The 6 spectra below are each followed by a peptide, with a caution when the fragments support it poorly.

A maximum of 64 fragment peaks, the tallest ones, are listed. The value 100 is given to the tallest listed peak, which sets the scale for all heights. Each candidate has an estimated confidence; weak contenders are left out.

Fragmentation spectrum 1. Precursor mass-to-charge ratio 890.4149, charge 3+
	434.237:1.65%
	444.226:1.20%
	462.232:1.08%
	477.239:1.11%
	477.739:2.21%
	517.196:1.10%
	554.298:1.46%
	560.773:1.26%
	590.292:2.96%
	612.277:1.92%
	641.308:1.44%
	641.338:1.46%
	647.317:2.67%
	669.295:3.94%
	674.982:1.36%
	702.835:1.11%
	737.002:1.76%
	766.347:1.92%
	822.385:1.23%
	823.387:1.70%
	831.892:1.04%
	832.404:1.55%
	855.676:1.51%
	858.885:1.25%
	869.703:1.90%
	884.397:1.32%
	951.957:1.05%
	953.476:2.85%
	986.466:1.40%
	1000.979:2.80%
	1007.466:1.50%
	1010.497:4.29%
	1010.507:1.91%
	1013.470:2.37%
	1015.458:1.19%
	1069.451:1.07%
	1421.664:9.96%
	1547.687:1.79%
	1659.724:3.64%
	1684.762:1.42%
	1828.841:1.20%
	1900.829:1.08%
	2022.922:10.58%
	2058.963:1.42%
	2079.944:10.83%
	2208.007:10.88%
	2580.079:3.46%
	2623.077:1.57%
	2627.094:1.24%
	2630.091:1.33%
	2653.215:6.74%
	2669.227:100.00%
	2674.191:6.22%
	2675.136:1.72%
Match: YPGHGWAAIGTHTFEFAQFDNFR
P(correct): 0.60
Next best: -
Fragment matches:
	434.237:1.65% ?
	444.226:1.20% ?
	462.232:1.08% ?
	477.239:1.11% b9 2+
	477.739:2.21% ?
	517.196:1.10% ?
	554.298:1.46% ?
	560.773:1.26% ?
	590.292:2.96% ?
	612.277:1.92% ?
	641.308:1.44% ?
	641.338:1.46% ?
	647.317:2.67% ?
	669.295:3.94% ?
	674.982:1.36% ?
	702.835:1.11% ?
	737.002:1.76% ?
	766.347:1.92% ?
	822.385:1.23% b8-H2O
	823.387:1.70% ?
	831.892:1.04% ?
	832.404:1.55% ?
	855.676:1.51% ?
	858.885:1.25% y14 2+
	869.703:1.90% ?
	884.397:1.32% prec-H2O 3+
	951.957:1.05% ?
	953.476:2.85% b9
	986.466:1.40% b18 2+
	1000.979:2.80% ?
	1007.466:1.50% ?
	1010.497:4.29% b10
	1010.507:1.91% ?
	1013.470:2.37% ?
	1015.458:1.19% ?
	1069.451:1.07% ?
	1421.664:9.96% y11
	1547.687:1.79% ?
	1659.724:3.64% y13
	1684.762:1.42% ?
	1828.841:1.20% ?
	1900.829:1.08% ?
	2022.922:10.58% ?
	2058.963:1.42% ?
	2079.944:10.83% ?
	2208.007:10.88% ?
	2580.079:3.46% ?
	2623.077:1.57% ?
	2627.094:1.24% ?
	2630.091:1.33% ?
	2653.215:6.74% ?
	2669.227:100.00% ?
	2674.191:6.22% ?
	2675.136:1.72% ?

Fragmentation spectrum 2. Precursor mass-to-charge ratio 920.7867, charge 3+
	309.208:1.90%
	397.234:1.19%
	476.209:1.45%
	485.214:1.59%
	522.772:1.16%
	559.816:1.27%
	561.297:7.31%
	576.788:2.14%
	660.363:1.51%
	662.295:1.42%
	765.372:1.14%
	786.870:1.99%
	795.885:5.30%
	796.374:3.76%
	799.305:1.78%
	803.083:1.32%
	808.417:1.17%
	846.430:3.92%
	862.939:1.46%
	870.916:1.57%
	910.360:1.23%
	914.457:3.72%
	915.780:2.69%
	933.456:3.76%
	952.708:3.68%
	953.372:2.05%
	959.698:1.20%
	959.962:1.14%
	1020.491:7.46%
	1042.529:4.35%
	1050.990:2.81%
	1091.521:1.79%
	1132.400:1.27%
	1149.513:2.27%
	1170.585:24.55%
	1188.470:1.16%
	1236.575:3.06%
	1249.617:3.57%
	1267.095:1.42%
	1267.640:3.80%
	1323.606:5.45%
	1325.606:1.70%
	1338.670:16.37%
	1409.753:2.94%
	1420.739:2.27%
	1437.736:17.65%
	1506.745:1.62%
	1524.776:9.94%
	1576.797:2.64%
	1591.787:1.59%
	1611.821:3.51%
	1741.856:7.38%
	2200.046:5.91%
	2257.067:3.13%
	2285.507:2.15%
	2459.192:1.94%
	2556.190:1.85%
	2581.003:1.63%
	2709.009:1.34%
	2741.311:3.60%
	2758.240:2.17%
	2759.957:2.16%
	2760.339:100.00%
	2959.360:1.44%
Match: KVGHYSLEQQPAVSSESSGEVGSLER
P(correct): 0.99
Next best: -
Precursor error: +0.7 ppm; Bonds covered: 15 of 25; Protein's organism: Mus musculus
Fragment matches:
	309.208:1.90% ?
	397.234:1.19% ?
	476.209:1.45% ?
	485.214:1.59% ?
	522.772:1.16% ?
	559.816:1.27% ?
	561.297:7.31% y5
	576.788:2.14% b10-H2O 2+
	660.363:1.51% y6
	662.295:1.42% y13 2+
	765.372:1.14% ?
	786.870:1.99% y16-H2O 2+
	795.885:5.30% y16 2+
	796.374:3.76% ?
	799.305:1.78% ?
	803.083:1.32% ?
	808.417:1.17% ?
	846.430:3.92% y8
	862.939:1.46% ?
	870.916:1.57% b16 2+
	910.360:1.23% ?
	914.457:3.72% b8
	915.780:2.69% ?
	933.456:3.76% y9
	952.708:3.68% ?
	953.372:2.05% ?
	959.698:1.20% ?
	959.962:1.14% ?
	1020.491:7.46% y10
	1042.529:4.35% b9
	1050.990:2.81% b20 2+
	1091.521:1.79% b21-H2O 2+
	1132.400:1.27% ?
	1149.513:2.27% ?
	1170.585:24.55% b10
	1188.470:1.16% ?
	1236.575:3.06% y12
	1249.617:3.57% b11-H2O
	1267.095:1.42% y24 2+
	1267.640:3.80% b11
	1323.606:5.45% y13
	1325.606:1.70% ?
	1338.670:16.37% b12
	1409.753:2.94% a13
	1420.739:2.27% b13-NH3
	1437.736:17.65% b13
	1506.745:1.62% b14-H2O
	1524.776:9.94% b14
	1576.797:2.64% ?
	1591.787:1.59% ?
	1611.821:3.51% b15
	1741.856:7.38% ?
	2200.046:5.91% b21
	2257.067:3.13% b22
	2285.507:2.15% ?
	2459.192:1.94% ?
	2556.190:1.85% ?
	2581.003:1.63% ?
	2709.009:1.34% ?
	2741.311:3.60% ?
	2758.240:2.17% ?
	2759.957:2.16% ?
	2760.339:100.00% prec
	2959.360:1.44% ?

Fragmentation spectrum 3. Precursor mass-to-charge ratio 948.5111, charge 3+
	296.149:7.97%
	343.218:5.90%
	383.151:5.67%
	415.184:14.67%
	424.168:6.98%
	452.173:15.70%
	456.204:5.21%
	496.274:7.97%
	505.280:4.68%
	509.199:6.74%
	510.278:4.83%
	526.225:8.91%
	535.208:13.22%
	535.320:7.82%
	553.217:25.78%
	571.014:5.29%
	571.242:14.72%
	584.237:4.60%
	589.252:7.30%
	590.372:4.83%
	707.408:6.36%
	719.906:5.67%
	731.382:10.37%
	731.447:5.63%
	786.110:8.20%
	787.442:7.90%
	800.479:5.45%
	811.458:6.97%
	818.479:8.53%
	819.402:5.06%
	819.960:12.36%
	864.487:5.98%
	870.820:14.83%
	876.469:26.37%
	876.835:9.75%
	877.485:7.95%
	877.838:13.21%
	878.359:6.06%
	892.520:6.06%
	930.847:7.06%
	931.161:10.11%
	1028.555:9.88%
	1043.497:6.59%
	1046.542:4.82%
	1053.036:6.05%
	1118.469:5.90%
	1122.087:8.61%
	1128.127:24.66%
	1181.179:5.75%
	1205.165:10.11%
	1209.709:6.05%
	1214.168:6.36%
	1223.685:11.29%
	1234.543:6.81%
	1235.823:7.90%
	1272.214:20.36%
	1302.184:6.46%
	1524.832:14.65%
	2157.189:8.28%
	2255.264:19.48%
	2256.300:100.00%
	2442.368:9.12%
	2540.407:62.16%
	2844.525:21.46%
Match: ESSPSTPIFFILSPGVDPLKDVEALGK
P(correct): 0.60
Next best: -
Fragment matches:
	296.149:7.97% ?
	343.218:5.90% ?
	383.151:5.67% b4-H2O
	415.184:14.67% DVEA internal
	424.168:6.98% ?
	452.173:15.70% ?
	456.204:5.21% ?
	496.274:7.97% PSTPI internal
	505.280:4.68% PIFF internal
	509.199:6.74% ?
	510.278:4.83% ?
	526.225:8.91% ?
	535.208:13.22% ?
	535.320:7.82% y10 2+
	553.217:25.78% ?
	571.014:5.29% ?
	571.242:14.72% b6-H2O
	584.237:4.60% ?
	589.252:7.30% b6
	590.372:4.83% ?
	707.408:6.36% ?
	719.906:5.67% ?
	731.382:10.37% y7
	731.447:5.63% PIFFIL internal
	786.110:8.20% ?
	787.442:7.90% ?
	800.479:5.45% ?
	811.458:6.97% ?
	818.479:8.53% ?
	819.402:5.06% ?
	819.960:12.36% ?
	864.487:5.98% ?
	870.820:14.83% ?
	876.469:26.37% ?
	876.835:9.75% ?
	877.485:7.95% ?
	877.838:13.21% ?
	878.359:6.06% ?
	892.520:6.06% ?
	930.847:7.06% ?
	931.161:10.11% ?
	1028.555:9.88% ?
	1043.497:6.59% ?
	1046.542:4.82% ?
	1053.036:6.05% ?
	1118.469:5.90% ?
	1122.087:8.61% ?
	1128.127:24.66% y21 2+
	1181.179:5.75% ?
	1205.165:10.11% ?
	1209.709:6.05% ?
	1214.168:6.36% ?
	1223.685:11.29% ?
	1234.543:6.81% ?
	1235.823:7.90% ?
	1272.214:20.36% ?
	1302.184:6.46% ?
	1524.832:14.65% y15
	2157.189:8.28% ?
	2255.264:19.48% y21
	2256.300:100.00% ?
	2442.368:9.12% ?
	2540.407:62.16% y24
	2844.525:21.46% ?

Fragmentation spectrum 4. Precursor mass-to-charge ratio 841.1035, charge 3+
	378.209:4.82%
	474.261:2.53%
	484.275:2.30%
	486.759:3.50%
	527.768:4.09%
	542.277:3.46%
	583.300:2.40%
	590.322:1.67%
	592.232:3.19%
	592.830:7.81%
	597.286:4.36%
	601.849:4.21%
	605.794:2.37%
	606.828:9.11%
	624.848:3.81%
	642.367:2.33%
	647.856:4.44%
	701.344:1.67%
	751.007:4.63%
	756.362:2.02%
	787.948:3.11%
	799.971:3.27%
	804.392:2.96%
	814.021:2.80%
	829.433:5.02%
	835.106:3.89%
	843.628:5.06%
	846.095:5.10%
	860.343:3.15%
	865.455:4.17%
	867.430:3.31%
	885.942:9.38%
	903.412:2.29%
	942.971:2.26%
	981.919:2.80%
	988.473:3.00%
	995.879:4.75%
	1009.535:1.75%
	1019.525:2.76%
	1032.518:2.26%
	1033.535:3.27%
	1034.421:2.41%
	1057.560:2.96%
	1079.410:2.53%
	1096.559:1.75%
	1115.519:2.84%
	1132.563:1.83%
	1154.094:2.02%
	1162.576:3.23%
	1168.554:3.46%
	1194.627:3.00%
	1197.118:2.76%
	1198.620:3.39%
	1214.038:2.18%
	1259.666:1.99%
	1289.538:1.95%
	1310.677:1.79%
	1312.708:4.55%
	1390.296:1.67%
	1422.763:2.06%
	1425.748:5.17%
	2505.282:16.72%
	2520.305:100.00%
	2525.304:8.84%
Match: KELDDKLEQLVNQTDDLLTYK
P(correct): 0.90
Next best: -
Precursor error: -2.9 ppm; Bonds covered: 7 of 20; Protein's organism: Mus musculus
Fragment matches:
	378.209:4.82% ?
	474.261:2.53% ?
	484.275:2.30% ?
	486.759:3.50% ?
	527.768:4.09% ?
	542.277:3.46% ?
	583.300:2.40% ?
	590.322:1.67% ?
	592.232:3.19% ?
	592.830:7.81% ?
	597.286:4.36% y10-NH3 2+
	601.849:4.21% ?
	605.794:2.37% y10 2+
	606.828:9.11% b10 2+
	624.848:3.81% ?
	642.367:2.33% ?
	647.856:4.44% b11-NH3 2+
	701.344:1.67% ?
	751.007:4.63% ?
	756.362:2.02% ?
	787.948:3.11% ?
	799.971:3.27% ?
	804.392:2.96% ?
	814.021:2.80% ?
	829.433:5.02% ?
	835.106:3.89% prec-H2O 3+
	843.628:5.06% ?
	846.095:5.10% ?
	860.343:3.15% ?
	865.455:4.17% ?
	867.430:3.31% y7
	885.942:9.38% ?
	903.412:2.29% ?
	942.971:2.26% b16 2+
	981.919:2.80% ?
	988.473:3.00% ?
	995.879:4.75% ?
	1009.535:1.75% y17-H2O 2+
	1019.525:2.76% ?
	1032.518:2.26% ?
	1033.535:3.27% ?
	1034.421:2.41% ?
	1057.560:2.96% ?
	1079.410:2.53% ?
	1096.559:1.75% y9
	1115.519:2.84% ?
	1132.563:1.83% ?
	1154.094:2.02% ?
	1162.576:3.23% ?
	1168.554:3.46% ?
	1194.627:3.00% b10-H2O
	1197.118:2.76% y20 2+
	1198.620:3.39% ?
	1214.038:2.18% ?
	1259.666:1.99% ?
	1289.538:1.95% ?
	1310.677:1.79% ?
	1312.708:4.55% ?
	1390.296:1.67% ?
	1422.763:2.06% y12
	1425.748:5.17% b12
	2505.282:16.72% ?
	2520.305:100.00% ?
	2525.304:8.84% ?

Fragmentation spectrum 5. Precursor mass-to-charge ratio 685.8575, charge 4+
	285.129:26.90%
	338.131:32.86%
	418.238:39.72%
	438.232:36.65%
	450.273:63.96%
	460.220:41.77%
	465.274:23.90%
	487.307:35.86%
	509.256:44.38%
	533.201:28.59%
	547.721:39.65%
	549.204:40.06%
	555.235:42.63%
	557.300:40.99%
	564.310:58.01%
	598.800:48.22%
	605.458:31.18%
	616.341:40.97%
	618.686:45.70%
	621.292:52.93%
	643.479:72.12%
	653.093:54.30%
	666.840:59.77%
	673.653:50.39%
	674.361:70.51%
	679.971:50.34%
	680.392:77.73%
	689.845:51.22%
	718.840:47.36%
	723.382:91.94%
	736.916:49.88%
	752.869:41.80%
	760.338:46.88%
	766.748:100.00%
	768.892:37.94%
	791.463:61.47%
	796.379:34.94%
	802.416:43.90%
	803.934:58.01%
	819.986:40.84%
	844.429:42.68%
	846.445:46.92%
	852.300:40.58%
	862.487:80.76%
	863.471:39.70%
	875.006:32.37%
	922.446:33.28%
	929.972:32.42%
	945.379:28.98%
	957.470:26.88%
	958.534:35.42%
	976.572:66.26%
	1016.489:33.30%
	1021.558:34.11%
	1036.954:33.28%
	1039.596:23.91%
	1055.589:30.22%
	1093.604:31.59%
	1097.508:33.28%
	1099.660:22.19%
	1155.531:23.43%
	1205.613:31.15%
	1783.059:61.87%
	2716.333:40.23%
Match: NPDVEKDC(cam)PTIIHFVLANINFRK
P(correct): 0.60
Next best: -
Fragment matches:
	285.129:26.90% ?
	338.131:32.86% ?
	418.238:39.72% ?
	438.232:36.65% ?
	450.273:63.96% y3
	460.220:41.77% ?
	465.274:23.90% ?
	487.307:35.86% ?
	509.256:44.38% ?
	533.201:28.59% ?
	547.721:39.65% ?
	549.204:40.06% ?
	555.235:42.63% b5
	557.300:40.99% ?
	564.310:58.01% ?
	598.800:48.22% ?
	605.458:31.18% ?
	616.341:40.97% ?
	618.686:45.70% ?
	621.292:52.93% ?
	643.479:72.12% ?
	653.093:54.30% ?
	666.840:59.77% ?
	673.653:50.39% ?
	674.361:70.51% ?
	679.971:50.34% ?
	680.392:77.73% ?
	689.845:51.22% ?
	718.840:47.36% ?
	723.382:91.94% ?
	736.916:49.88% ?
	752.869:41.80% ?
	760.338:46.88% ?
	766.748:100.00% ?
	768.892:37.94% ?
	791.463:61.47% y6
	796.379:34.94% ?
	802.416:43.90% ?
	803.934:58.01% ?
	819.986:40.84% ?
	844.429:42.68% ?
	846.445:46.92% ?
	852.300:40.58% ?
	862.487:80.76% y7
	863.471:39.70% ?
	875.006:32.37% ?
	922.446:33.28% ?
	929.972:32.42% ?
	945.379:28.98% ?
	957.470:26.88% ?
	958.534:35.42% y8-NH3
	976.572:66.26% ?
	1016.489:33.30% ?
	1021.558:34.11% ?
	1036.954:33.28% ?
	1039.596:23.91% ?
	1055.589:30.22% ?
	1093.604:31.59% y18 2+
	1097.508:33.28% ?
	1099.660:22.19% ?
	1155.531:23.43% ?
	1205.613:31.15% ?
	1783.059:61.87% y15
	2716.333:40.23% ?

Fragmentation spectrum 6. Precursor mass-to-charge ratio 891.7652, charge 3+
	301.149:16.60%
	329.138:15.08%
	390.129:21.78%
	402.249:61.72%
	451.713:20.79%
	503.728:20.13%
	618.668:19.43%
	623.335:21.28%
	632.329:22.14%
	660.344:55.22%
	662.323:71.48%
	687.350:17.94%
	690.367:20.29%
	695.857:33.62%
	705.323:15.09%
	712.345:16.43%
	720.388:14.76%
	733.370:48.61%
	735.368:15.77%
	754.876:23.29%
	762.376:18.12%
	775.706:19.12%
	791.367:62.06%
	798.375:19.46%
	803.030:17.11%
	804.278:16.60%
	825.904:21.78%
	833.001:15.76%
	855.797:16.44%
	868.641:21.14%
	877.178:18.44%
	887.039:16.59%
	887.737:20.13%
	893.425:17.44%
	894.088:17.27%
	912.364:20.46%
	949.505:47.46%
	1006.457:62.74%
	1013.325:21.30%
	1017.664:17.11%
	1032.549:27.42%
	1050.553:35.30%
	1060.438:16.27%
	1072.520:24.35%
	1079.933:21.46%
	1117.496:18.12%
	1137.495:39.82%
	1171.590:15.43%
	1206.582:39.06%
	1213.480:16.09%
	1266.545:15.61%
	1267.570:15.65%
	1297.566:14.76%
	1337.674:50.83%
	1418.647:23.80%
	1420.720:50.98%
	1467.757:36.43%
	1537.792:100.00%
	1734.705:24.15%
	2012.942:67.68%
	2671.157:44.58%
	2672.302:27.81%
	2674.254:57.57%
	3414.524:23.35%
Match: GVLLSHDNITWTAGAMSQEMEINR
P(correct): 0.90
Next best: -
Precursor error: +1.9 ppm; Bonds covered: 8 of 23; Protein's organism: Mus musculus
Fragment matches:
	301.149:16.60% TAGA internal
	329.138:15.08% ?
	390.129:21.78% EME internal
	402.249:61.72% ?
	451.713:20.79% ?
	503.728:20.13% y8 2+
	618.668:19.43% ?
	623.335:21.28% ?
	632.329:22.14% ?
	660.344:55.22% b12-H2O 2+
	662.323:71.48% y5
	687.350:17.94% ?
	690.367:20.29% ?
	695.857:33.62% b13-H2O 2+
	705.323:15.09% ?
	712.345:16.43% ?
	720.388:14.76% ?
	733.370:48.61% b14 2+
	735.368:15.77% ?
	754.876:23.29% ?
	762.376:18.12% ?
	775.706:19.12% ?
	791.367:62.06% y6
	798.375:19.46% ?
	803.030:17.11% ?
	804.278:16.60% ?
	825.904:21.78% b16-NH3 2+
	833.001:15.76% ?
	855.797:16.44% ?
	868.641:21.14% ?
	877.178:18.44% ?
	887.039:16.59% ?
	887.737:20.13% ?
	893.425:17.44% ?
	894.088:17.27% ?
	912.364:20.46% ?
	949.505:47.46% b9
	1006.457:62.74% y8
	1013.325:21.30% ?
	1017.664:17.11% ?
	1032.549:27.42% b10-H2O
	1050.553:35.30% b10
	1060.438:16.27% ?
	1072.520:24.35% ?
	1079.933:21.46% ?
	1117.496:18.12% ?
	1137.495:39.82% y9
	1171.590:15.43% ?
	1206.582:39.06% ?
	1213.480:16.09% ?
	1266.545:15.61% ?
	1267.570:15.65% ?
	1297.566:14.76% ?
	1337.674:50.83% b12
	1418.647:23.80% ?
	1420.720:50.98% ?
	1467.757:36.43% ?
	1537.792:100.00% ?
	1734.705:24.15% ?
	2012.942:67.68% ?
	2671.157:44.58% ?
	2672.302:27.81% ?
	2674.254:57.57% ?
	3414.524:23.35% ?

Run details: The sample is from Mus musculus. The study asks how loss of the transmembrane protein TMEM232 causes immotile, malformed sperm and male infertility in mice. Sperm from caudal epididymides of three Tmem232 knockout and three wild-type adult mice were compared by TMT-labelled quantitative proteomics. Enzymatic digestion was performed using trypsin. Mass spectrometer: timsTOF Pro. Charge deconvolution was applied to those fragments whose charge was readable.